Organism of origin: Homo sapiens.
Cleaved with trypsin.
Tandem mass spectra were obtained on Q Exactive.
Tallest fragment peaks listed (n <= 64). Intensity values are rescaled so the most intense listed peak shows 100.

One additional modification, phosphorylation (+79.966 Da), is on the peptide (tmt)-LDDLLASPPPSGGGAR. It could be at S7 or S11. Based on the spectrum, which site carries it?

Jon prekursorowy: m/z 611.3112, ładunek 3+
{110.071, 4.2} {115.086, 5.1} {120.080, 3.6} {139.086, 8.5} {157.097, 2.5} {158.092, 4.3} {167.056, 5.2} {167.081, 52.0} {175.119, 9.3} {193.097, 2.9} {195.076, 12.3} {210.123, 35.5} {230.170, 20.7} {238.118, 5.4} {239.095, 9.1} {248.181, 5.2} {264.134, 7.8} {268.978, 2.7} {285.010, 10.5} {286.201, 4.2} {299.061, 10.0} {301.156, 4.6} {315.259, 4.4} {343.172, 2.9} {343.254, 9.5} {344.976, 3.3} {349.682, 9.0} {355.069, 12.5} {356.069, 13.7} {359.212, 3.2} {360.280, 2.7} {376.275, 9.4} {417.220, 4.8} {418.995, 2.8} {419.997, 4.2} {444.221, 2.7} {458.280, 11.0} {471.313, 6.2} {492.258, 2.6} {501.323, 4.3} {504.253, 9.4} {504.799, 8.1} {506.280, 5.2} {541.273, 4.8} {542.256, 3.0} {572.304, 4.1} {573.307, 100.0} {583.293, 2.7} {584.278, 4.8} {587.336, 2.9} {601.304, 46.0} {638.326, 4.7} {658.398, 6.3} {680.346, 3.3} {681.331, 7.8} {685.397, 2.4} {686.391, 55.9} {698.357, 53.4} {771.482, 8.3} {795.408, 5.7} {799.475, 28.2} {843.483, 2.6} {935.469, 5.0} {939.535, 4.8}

The modification lies on S7, hence (tmt)-LDDLLAS(ph)PPPSGGGAR. Modification at S7 explains y6 at 504.253, y7 at 601.304 and y8 at 698.357; modification at S11 does not.

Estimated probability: 99%
Ion assignments: y1 175.119; y5 417.220; y6 504.253; y7 601.304; y7(2+) 301.156; y8 698.357; y8(2+) 349.682; y9 795.408; b1 343.254; b2 458.280; b3 573.307; b4 686.391; b5 799.475; y1-NH3 158.092; y4-NH3 343.172; y7-H2O 583.293; y7-NH3 584.278; y8-H2O 680.346; y8-NH3 681.331; y11-H3PO4 935.469; b7-H3PO4 939.535; a1 315.259; a4 658.398; a5 771.482; whole tag 230.170